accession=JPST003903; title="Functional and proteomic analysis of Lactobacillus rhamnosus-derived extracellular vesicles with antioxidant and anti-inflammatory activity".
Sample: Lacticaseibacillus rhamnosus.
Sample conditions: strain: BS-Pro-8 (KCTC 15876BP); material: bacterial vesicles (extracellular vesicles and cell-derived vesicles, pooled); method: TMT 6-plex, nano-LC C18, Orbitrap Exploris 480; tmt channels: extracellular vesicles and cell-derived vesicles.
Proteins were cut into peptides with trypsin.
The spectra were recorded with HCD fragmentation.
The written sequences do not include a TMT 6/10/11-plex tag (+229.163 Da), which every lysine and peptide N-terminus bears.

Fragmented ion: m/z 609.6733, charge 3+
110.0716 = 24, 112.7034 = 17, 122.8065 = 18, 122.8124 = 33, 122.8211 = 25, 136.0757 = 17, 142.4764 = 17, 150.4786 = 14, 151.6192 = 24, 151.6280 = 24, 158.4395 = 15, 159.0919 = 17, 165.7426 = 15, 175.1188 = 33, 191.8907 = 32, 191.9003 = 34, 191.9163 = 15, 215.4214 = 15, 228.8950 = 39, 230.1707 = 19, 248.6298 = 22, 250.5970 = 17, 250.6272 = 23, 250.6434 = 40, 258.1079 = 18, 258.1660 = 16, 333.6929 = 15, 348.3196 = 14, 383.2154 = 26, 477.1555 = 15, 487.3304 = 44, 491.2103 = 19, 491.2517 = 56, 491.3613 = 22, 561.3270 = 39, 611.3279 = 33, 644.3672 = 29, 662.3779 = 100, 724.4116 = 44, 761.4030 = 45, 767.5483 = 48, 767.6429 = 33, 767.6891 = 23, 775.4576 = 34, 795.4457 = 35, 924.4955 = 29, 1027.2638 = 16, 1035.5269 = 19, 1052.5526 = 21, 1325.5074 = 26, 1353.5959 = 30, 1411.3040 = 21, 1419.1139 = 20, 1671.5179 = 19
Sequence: SMLTIQEALEVAHR
Posterior probability: 0.99
Runners-up: none found
Theoretical neutral mass: 1825.9923 Da; Error: +3.2 ppm; Backbone bonds with an ion: 9 of 13; Neutral mass: 1825.998 Da
Labelled peaks: imm(H) = 110.07, y1 = 175.12, cleaved tag = 230.17, y3 = 383.22, b3 = 561.33, y5 = 611.33, b4-18 = 644.37, b4 = 662.38, y6 = 724.41, b5 = 775.46, y7 = 795.45, y8 = 924.50, y9-17 = 1035.53, y9 = 1052.55